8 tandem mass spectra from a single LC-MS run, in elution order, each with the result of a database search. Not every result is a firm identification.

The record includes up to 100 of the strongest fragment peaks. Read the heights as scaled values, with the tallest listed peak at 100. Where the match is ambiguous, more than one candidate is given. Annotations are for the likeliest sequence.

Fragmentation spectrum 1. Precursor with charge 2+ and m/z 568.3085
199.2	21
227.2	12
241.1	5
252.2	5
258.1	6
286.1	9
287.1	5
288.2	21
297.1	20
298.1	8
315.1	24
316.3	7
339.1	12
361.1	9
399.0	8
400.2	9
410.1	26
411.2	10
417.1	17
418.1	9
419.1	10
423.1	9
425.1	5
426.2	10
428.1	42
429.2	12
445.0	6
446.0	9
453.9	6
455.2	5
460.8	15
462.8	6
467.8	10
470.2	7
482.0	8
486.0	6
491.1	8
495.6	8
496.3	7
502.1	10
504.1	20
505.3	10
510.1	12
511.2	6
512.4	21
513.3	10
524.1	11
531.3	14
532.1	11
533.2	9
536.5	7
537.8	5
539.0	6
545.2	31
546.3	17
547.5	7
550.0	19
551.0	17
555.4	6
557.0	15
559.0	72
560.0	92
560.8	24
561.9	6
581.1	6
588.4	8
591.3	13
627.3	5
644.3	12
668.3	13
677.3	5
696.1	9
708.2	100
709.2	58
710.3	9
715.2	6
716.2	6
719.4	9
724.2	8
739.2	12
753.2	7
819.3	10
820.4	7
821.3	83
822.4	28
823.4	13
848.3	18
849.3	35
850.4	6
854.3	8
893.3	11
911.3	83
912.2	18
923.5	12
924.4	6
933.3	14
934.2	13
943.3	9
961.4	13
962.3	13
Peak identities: 288.2 is y2 +IR, 417.1 is y3 +E, 545.2 is y4 +K, 708.2 is y5 +Y, 821.3 is y6 +I, 315.1 is b4, 428.1 is b5 +I, 591.3 is b6 +Y, 848.3 is b8 +KE, 961.4 is b9 +I, 297.1 is b4-H2O, 410.1 is b5-H2O, 559.0 is prec-H2O²⁺, 429.2 is b5 M+1, 709.2 is y5 M+1, 822.4 is y6 M+1
Best candidate: GAN[+0.9840]AIYKEIR
Conf.: moderate

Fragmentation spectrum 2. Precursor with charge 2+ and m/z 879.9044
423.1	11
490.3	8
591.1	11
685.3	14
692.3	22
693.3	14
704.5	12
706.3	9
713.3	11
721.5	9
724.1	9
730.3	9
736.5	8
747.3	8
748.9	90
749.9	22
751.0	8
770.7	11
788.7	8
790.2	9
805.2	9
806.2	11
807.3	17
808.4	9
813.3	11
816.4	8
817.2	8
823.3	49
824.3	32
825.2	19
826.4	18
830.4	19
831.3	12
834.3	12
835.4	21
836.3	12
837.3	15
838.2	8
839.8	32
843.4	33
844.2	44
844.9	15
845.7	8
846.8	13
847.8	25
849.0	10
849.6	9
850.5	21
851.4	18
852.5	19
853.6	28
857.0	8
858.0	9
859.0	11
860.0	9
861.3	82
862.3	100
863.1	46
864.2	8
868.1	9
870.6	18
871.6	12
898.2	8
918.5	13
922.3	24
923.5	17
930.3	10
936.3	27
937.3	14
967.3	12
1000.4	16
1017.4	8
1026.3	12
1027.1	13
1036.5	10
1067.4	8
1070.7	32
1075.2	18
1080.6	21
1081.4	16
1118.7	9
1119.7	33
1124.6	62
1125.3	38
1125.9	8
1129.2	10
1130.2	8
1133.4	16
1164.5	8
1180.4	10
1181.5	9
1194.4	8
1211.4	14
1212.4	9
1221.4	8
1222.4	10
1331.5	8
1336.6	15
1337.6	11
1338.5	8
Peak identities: 490.3 is y5, 591.1 is y6 +T, 692.3 is y7 +T, 823.3 is y8 +M, 922.3 is y9 +V, 1164.5 is y11 +EL, 1221.4 is y12 +G, 1336.6 is y13 +N[+0.9840], 748.9 is y14²⁺ +C[+57.0215], 423.1 is b3 +VYC[+57.0215], 724.1 is b6 +N[+0.9840]GE, 837.3 is b7 +L, 936.3 is b8 +V, 1067.4 is b9 +M, 706.3 is b6-H2O, 824.3 is y8 M+1, 838.2 is b7 M+1, 923.5 is y9 M+1, 937.3 is b8 M+1, 1337.6 is y13 M+1
Best candidate: VYC[+57.0215]N[+0.9840]GELVMTTGGTQK
Conf.: strong
Mods: carbamidomethylation on C3 and deamidation on N4
Molecular formula: C73H119N19O27S2
Residues the ladder does not order: V1-Y2, G12-K16

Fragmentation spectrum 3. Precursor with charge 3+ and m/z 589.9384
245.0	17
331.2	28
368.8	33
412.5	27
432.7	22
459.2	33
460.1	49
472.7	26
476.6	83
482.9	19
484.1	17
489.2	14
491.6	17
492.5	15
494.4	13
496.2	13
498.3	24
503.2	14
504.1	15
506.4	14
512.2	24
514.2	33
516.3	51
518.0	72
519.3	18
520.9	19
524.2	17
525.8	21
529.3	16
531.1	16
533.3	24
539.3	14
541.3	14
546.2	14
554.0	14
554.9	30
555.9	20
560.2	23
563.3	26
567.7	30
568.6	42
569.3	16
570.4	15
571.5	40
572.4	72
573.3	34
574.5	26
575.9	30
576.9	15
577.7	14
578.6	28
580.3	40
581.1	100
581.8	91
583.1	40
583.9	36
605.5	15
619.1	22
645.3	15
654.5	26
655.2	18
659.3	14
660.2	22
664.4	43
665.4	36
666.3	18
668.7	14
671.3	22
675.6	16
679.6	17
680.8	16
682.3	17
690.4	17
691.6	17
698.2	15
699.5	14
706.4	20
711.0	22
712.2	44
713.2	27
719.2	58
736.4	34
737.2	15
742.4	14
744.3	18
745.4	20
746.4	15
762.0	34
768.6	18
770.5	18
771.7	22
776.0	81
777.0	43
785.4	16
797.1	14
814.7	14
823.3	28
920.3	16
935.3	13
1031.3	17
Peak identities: 331.2 is y3 +GVR, 460.1 is y4 +E, 736.4 is y6 +FE, 368.8 is y6²⁺, 823.3 is y7 +S, 412.5 is y7²⁺, 668.7 is y11²⁺, 762.0 is y12²⁺ +W, 245.0 is b2 +DE, 472.7 is b7²⁺, 516.3 is b8²⁺ +S, 654.5 is b10²⁺ +FE, 719.2 is b11²⁺ +E, 797.1 is b13²⁺ +GV, 569.3 is b4-H2O, 583.9 is prec-H2O³⁺, 737.2 is y6 M+1
Best candidate: DEWREDLSFEEGVR via the M+1 peak
Conf.: strong
Mods: none
Molecular formula: C76H111N21O28
Residues the ladder does not order: D1-E2, R4-L7, F9-E10, G12-V13

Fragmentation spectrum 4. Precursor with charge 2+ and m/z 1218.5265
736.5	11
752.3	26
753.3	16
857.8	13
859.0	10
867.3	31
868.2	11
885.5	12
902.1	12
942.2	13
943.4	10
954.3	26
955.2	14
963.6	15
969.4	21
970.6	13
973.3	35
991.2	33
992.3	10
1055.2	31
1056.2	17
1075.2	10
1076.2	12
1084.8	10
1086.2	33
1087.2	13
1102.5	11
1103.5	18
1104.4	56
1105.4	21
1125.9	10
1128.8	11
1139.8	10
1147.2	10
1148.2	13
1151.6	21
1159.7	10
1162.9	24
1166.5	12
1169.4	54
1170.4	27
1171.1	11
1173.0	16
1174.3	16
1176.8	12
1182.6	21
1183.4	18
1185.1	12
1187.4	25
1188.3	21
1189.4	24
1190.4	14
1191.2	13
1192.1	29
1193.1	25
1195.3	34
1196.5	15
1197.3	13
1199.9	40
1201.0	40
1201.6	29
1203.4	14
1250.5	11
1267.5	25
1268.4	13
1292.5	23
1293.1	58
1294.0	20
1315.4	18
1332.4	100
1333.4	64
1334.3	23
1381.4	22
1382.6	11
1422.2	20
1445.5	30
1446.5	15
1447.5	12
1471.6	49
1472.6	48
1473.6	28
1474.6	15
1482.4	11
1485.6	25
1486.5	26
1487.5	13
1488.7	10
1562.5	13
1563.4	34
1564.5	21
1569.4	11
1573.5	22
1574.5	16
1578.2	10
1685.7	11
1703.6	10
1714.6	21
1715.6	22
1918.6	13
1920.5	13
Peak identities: 752.3 is y6, 867.3 is y7 +N[+0.9840], 954.3 is y8 +S, 1055.2 is y9 +T, 1169.4 is y10 +N, 1332.4 is y11 +Y, 1445.5 is y12 +I, 1573.5 is y14 +GA, 1918.6 is y17 +TDE, 991.2 is b10, 1104.4 is b11 +I, 1267.5 is b12 +Y, 1381.4 is b13 +N, 1315.4 is y11-NH3, 973.3 is b10-H2O, 753.3 is y6 M+1, 868.2 is y7 M+1, 955.2 is y8 M+1, 992.3 is b10 M+1, 1056.2 is y9 M+1, 1105.4 is b11 M+1, 1170.4 is y10 M+1, 1268.4 is b12 M+1, 1333.4 is y11 M+1, 1446.5 is y12 M+1, 1574.5 is y14 M+1
Best candidate: SAEMVTDEGAIYNTSN[+0.9840]GGYNWR
Conf.: moderate
Next best: SAEMVTDEGAIYNTSNGGYN[+0.9840]WR - very weak
Positional isomers that this scan does not fully resolve.

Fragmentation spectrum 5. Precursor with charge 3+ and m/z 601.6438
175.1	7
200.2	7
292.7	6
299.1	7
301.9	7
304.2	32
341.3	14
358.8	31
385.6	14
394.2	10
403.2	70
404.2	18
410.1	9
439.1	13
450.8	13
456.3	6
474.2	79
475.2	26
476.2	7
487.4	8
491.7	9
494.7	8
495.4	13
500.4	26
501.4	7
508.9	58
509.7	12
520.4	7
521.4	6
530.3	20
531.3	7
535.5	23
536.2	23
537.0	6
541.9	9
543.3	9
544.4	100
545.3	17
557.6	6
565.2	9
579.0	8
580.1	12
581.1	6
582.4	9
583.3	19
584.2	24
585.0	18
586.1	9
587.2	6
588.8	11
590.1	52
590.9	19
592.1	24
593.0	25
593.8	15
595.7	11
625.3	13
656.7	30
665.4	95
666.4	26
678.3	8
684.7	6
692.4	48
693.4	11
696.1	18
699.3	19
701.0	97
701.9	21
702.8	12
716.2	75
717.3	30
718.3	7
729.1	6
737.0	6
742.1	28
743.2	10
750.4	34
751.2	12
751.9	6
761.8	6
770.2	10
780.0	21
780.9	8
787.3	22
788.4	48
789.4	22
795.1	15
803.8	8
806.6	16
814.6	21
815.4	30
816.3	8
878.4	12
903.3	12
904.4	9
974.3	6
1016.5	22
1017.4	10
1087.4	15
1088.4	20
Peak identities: 175.1 is y1 +R, 304.2 is y2 +E, 403.2 is y3 +V, 474.2 is y4 +A, 716.2 is y6 +NQ, 358.8 is y6²⁺, 787.3 is y7 +A, 394.2 is y7²⁺, 450.8 is y8²⁺ +L, 590.1 is y10²⁺ +YN[+0.9840], 625.3 is b5, 903.3 is b7 +YN[+0.9840], 1016.5 is b8 +L, 508.9 is b8²⁺, 544.4 is b9²⁺ +A, 665.4 is b11²⁺ +NQ, 701.0 is b12²⁺ +A, 750.4 is b13²⁺ +V, 456.3 is y4-H2O, 699.3 is y6-NH3, 200.2 is a2, 788.4 is b6 or y13²⁺, 595.7 is prec-H2O³⁺, 404.2 is y3 M+1, 475.2 is y4 M+1, 717.3 is y6 M+1, 1017.4 is b8 M+1
Best candidate: NIIHFYN[+0.9840]LANQAVER
Conf.: weak
Next best: N[+0.9840]IIHFYNLANQAVER - very weak
Positional isomers that this scan does not fully resolve.

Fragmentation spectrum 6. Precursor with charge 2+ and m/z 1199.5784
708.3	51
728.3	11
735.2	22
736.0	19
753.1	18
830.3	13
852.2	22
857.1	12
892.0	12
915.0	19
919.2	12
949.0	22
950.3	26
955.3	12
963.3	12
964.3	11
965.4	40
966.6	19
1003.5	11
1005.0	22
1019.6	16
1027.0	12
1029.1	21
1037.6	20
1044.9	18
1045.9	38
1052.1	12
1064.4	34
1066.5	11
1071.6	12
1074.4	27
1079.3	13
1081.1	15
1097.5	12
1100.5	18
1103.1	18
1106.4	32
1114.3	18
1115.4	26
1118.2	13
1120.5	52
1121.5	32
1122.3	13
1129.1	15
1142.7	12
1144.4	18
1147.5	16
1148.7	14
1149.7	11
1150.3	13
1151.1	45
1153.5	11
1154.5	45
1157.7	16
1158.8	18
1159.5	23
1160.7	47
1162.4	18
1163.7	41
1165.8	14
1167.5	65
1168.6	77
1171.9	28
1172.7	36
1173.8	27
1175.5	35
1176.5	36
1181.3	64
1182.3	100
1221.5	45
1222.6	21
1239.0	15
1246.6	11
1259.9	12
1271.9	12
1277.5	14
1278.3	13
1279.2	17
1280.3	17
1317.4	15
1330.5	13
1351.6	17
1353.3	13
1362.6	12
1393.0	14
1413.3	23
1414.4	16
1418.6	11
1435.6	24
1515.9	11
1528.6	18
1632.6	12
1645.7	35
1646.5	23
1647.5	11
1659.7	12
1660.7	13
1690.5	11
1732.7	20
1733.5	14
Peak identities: 708.3 is y6, 1120.5 is y11, 1221.5 is y12 +T, 1435.6 is y14 +TL, 1645.7 is y16 +PL, 1732.7 is y17 +S, 1106.4 is y21²⁺, 753.1 is b7, 963.3 is b9 +PL, 1064.4 is b10 +T, 1418.6 is y14-NH3, 735.2 is b7-H2O, 1159.5 is b11-H2O, 1528.6 is b15-H2O, 1121.5 is y11 M+1, 1222.6 is y12 M+1, 1646.5 is y16 M+1, 1733.5 is y17 M+1
Best candidate: AN[+0.9840]GM[+15.9949]FQSPLTLTGPNGSPYTVTK
Conf.: moderate
Next best: ANGM[+15.9949]FQ[+0.9840]SPLTLTGPNGSPYTVTK - very weak
Positional isomers that this scan does not fully resolve.

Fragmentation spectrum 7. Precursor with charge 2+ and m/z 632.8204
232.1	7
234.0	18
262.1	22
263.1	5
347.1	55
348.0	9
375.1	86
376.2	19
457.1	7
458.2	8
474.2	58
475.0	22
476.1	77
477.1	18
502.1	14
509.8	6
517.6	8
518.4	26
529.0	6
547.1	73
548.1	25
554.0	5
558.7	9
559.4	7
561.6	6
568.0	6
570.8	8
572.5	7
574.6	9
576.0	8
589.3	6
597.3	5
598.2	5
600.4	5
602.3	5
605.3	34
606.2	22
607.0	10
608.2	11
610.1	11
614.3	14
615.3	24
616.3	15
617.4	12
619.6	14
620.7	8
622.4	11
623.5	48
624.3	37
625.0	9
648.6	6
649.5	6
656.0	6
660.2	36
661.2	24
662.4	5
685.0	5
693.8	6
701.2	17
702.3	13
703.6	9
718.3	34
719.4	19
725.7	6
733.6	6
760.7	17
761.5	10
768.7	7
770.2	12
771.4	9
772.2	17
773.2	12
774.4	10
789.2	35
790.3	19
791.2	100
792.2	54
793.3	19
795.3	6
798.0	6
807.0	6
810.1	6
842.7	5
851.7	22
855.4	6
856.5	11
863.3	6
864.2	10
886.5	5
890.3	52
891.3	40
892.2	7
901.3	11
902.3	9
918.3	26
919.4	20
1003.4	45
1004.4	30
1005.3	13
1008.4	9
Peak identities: 232.1 is y2 +GR, 476.1 is y4 +EN[+0.9840], 547.1 is y5 +A, 660.2 is y6 +L, 791.2 is y7 +M, 890.3 is y8 +V, 1003.4 is y9 +L, 262.1 is b2 +NF, 375.1 is b3 +L, 474.2 is b4 +V, 605.3 is b5 +M, 718.3 is b6 +L, 789.2 is b7 +A, 918.3 is b8 +E, 458.2 is y4-H2O, 457.1 is b4-NH3, 701.2 is b6-NH3, 234.0 is a2, 347.1 is y3 or a3, 623.5 is prec-H2O²⁺, 376.2 is b3 M+1, 475.0 is b4 M+1, 477.1 is y4 M+1, 548.1 is y5 M+1, 719.4 is b6 M+1, 790.3 is b7 M+1, 792.2 is y7 M+1, 1004.4 is y9 M+1
Best candidate: NFLVMLAEN[+0.9840]GR
Conf.: strong
Mods: deamidation on N9
Molecular formula: C55H89N15O17S
Residues the ladder does not order: N1-F2, G10-R11

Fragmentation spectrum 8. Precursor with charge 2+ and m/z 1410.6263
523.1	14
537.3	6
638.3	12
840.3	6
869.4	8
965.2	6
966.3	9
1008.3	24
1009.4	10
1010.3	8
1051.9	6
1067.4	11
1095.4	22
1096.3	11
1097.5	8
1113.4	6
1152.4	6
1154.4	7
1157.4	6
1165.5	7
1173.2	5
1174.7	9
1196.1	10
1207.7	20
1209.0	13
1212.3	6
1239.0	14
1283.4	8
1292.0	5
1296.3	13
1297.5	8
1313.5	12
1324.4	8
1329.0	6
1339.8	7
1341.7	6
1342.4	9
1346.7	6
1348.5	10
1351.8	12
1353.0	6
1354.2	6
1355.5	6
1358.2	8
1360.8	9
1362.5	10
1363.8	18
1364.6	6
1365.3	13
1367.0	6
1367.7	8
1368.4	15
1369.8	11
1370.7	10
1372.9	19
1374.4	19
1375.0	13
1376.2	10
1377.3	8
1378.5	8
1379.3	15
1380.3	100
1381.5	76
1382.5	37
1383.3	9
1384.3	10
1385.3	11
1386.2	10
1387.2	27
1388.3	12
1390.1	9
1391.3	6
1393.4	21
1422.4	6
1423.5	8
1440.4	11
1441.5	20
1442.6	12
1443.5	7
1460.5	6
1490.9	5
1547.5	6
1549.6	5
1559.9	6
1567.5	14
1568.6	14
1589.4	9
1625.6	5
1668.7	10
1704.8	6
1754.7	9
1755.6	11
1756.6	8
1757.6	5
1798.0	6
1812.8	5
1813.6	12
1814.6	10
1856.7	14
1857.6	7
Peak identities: 523.1 is y5, 638.3 is y6 +N[+0.9840], 840.3 is y8 +TT, 1008.3 is y10 +PA, 1095.4 is y11 +S, 1283.4 is y13 +ST, 1380.3 is y14 +P, 1754.7 is y17 +STW, 965.2 is b8, 1440.4 is b12, 1812.8 is b16, 1362.5 is y14-H2O, 1549.6 is y15-NH3, 1422.4 is b12-H2O, 1009.4 is y10 M+1, 1096.3 is y11 M+1, 1381.5 is y14 M+1, 1755.6 is y17 M+1
Best candidate: M[+15.9949]MEEPLAFTSTWPSTSPATTN[+0.9840]GGYAR
Conf.: moderate
Next best: MM[+15.9949]EEPLAFTSTWPSTSPATTN[+0.9840]GGYAR - very weak
Positional isomers that this scan does not fully resolve.

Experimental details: Untargeted LC-MS runs of samples labelled Opuntia (prickly pear cactus), in two groups coded E and EndoR that were acquired on different occasions. The proteins were cleaved with trypsin. Fragmentation was carried out by CID. Fragment tolerance: 0.5 m/z.